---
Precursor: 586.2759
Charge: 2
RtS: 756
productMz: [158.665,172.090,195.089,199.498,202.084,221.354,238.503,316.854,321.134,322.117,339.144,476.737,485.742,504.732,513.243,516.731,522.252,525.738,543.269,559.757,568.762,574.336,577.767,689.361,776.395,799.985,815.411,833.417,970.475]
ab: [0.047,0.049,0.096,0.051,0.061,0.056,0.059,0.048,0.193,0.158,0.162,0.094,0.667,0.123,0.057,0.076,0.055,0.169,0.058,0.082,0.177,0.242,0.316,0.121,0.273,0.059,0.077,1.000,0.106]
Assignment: SNHGSDASLRQ
Reliability: 99%
Modified residues: none | Elemental formula: C45H74N18O19 | Calculated mass: 1170.5378 Da | Matched intensity: 79% | Cleavages seen: 6 of 10 | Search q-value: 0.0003 | From protein: Kinesin-like protein KIF20B isoform X1 (LOC113499871, A0A7E5W7P1) | Residues: 1012-1022 | Termini: one end was not made by the enzyme | Stretches of unproven order: S1-N2, A7-R10
Peak labels: 195.09 int(HG) | 202.08 b2 | 321.13 b3-H2O | 322.12 b3-NH3 | 339.14 b3 | 476.74 y9-H2O^2 | 485.74 y9^2 | 504.73 b10-NH3^2 | 513.24 b10^2 | 574.34 y5 | 577.77 parent-NH3^2 | 689.36 y6 | 776.40 y7 | 815.41 y8-H2O | 833.42 y8 | 970.48 y9

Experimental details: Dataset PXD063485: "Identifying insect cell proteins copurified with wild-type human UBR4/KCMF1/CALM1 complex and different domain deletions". The sample material stems from Trichoplusia ni. Sample conditions: strain: High Five cells; material: purified recombinant human UBR4/KCMF1/CALM1 complex with copurified insect proteins; extract: HisTrap affinity and size-exclusion purification. Protease for the digest: trypsin. Peptides were fragmented with HCD and the spectra were recorded on Orbitrap Exploris 480.